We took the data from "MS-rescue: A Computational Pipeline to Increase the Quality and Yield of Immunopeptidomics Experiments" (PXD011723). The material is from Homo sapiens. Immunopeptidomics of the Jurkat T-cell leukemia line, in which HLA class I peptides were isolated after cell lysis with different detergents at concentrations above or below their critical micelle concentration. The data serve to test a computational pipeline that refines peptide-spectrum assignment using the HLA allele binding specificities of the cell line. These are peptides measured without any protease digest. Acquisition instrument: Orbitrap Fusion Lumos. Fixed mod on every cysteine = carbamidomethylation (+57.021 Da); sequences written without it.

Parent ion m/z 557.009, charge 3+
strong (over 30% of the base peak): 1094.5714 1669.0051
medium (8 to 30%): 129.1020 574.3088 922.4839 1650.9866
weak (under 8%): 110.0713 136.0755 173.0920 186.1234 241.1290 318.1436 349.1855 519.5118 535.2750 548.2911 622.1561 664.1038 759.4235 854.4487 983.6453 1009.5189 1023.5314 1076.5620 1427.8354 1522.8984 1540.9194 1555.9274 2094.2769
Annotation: y1-H2O (129.1020), y14 (1427.8354), b15 (1522.8984), y15 (1540.9194), p (1669.0051)
Top hit: KLNKKAASGEAKPKAK, probability 60%
Observed mass: 1668.005 Da